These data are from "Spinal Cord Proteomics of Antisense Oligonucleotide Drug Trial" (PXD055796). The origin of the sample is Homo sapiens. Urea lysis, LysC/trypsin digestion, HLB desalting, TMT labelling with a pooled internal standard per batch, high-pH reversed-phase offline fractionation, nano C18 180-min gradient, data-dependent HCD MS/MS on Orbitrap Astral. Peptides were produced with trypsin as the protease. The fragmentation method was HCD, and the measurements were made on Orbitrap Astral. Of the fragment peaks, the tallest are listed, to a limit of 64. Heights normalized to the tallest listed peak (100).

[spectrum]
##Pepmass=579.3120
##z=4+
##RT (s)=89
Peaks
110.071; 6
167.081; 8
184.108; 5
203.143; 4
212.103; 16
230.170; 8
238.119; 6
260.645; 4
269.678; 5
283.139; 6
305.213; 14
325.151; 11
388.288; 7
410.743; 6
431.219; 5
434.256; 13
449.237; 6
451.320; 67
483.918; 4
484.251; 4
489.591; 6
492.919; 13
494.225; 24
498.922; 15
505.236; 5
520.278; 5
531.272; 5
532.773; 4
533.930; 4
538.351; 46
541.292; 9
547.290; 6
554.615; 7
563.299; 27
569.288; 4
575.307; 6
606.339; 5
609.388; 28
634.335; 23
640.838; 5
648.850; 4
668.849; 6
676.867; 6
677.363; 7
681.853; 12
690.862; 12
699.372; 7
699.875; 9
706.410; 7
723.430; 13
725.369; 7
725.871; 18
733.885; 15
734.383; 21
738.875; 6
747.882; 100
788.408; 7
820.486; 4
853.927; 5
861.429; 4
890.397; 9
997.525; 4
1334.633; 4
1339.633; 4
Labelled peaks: 451.32: y1; 538.35: y2; 269.68: y2(2+); 609.39: y3; 723.43: y4; 820.49: y5; 410.74: y5(2+); 434.26: b1; 563.30: b2; 634.34: b3; 788.41: b5; 541.29: b7(2+); 690.86: b10(2+); 747.88: b11(2+); 498.92: b11(3+); 531.27: b12(3+); 569.29: b13(3+); 706.41: y4-NH3; 532.77: b7-NH3(2+); 681.85: b10-H2O(2+); 738.88: b11-H2O(2+); 606.34: a3; 184.11: internal-NP-CO; 212.10: internal-NP; 283.14: internal-PNA; 110.07: imm(H); 305.21: intact tag
Peptide call: [TMTpro]-EEAPGHRPTTNPNASK[TMTpro], almost certain, 99%
Modifications: a TMTpro tag on the N-terminus and a TMTpro tag on K16 | Chemical formula: C86[13C]14H162N26[15N]4O32 | Intensity explained: 63% | Organism: Homo sapiens | Measured neutral mass: 2313.219 Da | Cleavage: one end was not made by the enzyme